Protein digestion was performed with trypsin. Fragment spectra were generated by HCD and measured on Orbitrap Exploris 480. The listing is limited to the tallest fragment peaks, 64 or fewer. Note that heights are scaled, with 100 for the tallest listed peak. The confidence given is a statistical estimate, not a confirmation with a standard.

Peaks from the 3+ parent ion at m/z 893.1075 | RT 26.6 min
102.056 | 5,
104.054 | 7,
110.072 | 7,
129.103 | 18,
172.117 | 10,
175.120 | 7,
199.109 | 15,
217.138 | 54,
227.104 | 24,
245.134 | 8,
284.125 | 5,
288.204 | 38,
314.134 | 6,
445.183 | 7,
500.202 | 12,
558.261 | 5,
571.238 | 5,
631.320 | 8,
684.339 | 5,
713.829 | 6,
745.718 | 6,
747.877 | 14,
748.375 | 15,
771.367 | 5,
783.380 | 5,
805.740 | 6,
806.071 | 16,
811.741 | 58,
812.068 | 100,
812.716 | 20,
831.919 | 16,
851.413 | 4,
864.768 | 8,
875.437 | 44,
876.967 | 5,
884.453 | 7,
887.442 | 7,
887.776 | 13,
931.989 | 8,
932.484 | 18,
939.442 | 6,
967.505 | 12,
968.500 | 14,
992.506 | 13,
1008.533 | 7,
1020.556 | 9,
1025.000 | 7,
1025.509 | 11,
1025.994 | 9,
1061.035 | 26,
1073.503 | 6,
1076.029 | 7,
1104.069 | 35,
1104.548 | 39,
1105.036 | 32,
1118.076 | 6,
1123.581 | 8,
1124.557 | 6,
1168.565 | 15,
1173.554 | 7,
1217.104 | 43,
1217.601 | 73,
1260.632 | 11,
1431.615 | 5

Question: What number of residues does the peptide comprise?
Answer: 24 residues.

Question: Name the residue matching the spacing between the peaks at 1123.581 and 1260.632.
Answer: For a gap of 137.051, the match is histidine (H), with residue mass 137.059.

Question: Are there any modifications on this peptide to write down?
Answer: None.

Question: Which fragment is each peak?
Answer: 175.12 is y(1), 288.20 is y(2), 1008.53 is y(8), 1123.58 is y(9), 1260.63 is y(10), 747.88 is y(12)^2, 783.38 is y(13)^2, 831.92 is y(14)^2, 875.44 is y(15)^2, 931.99 is y(16)^2, 967.51 is y(17)^2, 1025.00 is y(18)^2, 1104.07 is y(20)^2, 1168.57 is y(21)^2, 1217.10 is y(22)^2, 245.13 is b(2), 1073.50 is b(20)^2, 217.14 is a(2), 887.44 is p-17^3, 284.13 is int. PEG, 500.20 is int. PEGTD, 571.24 is int. PEGTDA, 102.06 is Imm-E, 104.05 is Imm-M, 110.07 is Imm-H, 748.38 is y(12)^2 13C, 887.78 is p-17^3 13C, 1025.51 is y(18)^2 13C, 1217.60 is y(22)^2 13C

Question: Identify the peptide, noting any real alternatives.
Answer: MIPEGTDAISPAPHHDIYSIEDLR [confident]

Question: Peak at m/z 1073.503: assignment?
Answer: The peak at m/z 1073.503 belongs to b(20)^2, i.e. the first 20 residues (MIPEGTDAISPAPHHDIYSI), charge 2+.

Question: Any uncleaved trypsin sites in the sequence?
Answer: No, none.

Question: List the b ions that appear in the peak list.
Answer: b2 and b20.